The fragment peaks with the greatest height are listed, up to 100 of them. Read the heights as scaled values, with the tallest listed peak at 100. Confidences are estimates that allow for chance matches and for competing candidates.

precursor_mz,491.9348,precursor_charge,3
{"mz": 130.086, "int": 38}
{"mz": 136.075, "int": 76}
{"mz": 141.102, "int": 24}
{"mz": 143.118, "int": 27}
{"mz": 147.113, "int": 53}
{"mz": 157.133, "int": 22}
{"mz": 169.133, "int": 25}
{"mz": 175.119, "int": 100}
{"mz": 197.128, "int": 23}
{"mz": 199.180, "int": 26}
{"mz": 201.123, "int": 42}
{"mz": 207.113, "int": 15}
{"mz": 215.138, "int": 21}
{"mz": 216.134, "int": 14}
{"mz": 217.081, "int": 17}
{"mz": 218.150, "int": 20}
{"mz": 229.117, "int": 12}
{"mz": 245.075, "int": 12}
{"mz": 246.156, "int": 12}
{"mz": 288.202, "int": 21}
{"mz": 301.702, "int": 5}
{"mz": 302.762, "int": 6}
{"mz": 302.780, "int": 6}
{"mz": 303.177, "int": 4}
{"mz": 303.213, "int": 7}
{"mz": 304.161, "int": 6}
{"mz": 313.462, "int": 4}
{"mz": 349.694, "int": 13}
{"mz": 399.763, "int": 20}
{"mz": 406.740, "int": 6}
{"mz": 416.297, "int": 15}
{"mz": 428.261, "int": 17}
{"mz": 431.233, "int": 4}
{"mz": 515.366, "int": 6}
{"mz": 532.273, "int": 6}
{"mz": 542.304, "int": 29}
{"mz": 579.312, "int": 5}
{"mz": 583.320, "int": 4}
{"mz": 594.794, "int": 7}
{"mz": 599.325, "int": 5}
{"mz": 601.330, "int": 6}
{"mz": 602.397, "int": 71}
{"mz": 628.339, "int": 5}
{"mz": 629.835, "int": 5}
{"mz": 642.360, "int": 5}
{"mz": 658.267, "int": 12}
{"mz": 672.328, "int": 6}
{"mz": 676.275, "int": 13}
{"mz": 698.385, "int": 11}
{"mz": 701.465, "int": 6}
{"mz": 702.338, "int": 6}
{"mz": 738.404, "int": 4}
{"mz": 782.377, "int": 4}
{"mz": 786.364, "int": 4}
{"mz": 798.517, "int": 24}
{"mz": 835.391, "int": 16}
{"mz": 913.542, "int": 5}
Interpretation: SKTDQ[+0.9840]DPVSVLKR (confidence 95%)
Modified residues: deamidation on Q5
Molecular formula: C62H108N18O23
Theoretical neutral mass: 1472.7835 Da
Precursor mass error: -0.6 ppm
Intensity explained: 32%
Observed mass: 1472.783 Da
Marked peaks:
175.119 y1
303.213 y2
416.297 y3
515.366 y4
602.397 y5
301.702 y5^2
701.465 y6
798.517 y7
399.763 y7^2
913.542 y8
579.312 y10^2
629.835 y11^2
216.134 b2
676.275 b6
658.267 b6-H2O

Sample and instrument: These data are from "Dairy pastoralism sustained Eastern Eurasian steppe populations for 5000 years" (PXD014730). Experimental condition: organism: Homo sapiens (ancient); material: dental calculus; extract: demineralized, SP3 protein extraction. The digest was prepared with trypsin. Run on Q Exactive.